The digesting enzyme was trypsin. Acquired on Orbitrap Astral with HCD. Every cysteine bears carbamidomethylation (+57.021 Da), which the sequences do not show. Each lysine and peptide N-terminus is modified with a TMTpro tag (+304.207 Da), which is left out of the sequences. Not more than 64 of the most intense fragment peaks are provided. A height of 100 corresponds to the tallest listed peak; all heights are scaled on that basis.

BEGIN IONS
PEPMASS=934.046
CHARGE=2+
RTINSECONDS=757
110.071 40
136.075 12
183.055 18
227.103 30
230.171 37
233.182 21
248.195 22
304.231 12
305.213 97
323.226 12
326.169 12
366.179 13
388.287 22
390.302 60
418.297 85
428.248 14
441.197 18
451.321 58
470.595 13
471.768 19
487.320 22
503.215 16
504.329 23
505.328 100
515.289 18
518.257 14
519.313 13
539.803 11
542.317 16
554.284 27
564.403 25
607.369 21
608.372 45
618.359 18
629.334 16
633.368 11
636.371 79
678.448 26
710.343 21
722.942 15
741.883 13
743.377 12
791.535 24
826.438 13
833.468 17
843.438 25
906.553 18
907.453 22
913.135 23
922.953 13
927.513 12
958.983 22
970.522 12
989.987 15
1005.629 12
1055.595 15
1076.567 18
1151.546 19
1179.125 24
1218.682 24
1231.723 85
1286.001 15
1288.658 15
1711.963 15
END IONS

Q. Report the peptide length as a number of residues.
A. Residue count: 11.

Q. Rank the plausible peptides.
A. ISMPEVDLNLK (confidence 0.98)

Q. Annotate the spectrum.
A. 227.103 int(PE); 305.213 whole tag; 326.169 int(PEV); 390.302 a(1)+; 418.297 b(1)+; 441.197 int(PEVD); 451.321 y(1)+; 487.320 b(2)-H2O+; 505.328 b(2)+; 554.284 int(PEVDL); 564.403 y(2)+; 607.369 y(8)-H2O++; 608.372 a(3)+; 618.359 b(3)-H2O+; 636.371 b(3)+; 678.448 y(3)+; 791.535 y(4)+; 906.553 y(5)+; 1005.629 y(6)+; 1076.567 b(7)+; 1231.723 y(8)+

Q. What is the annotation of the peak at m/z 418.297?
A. m/z 418.297 is identified as b(1)+, representing the first residue (I), charge 1+.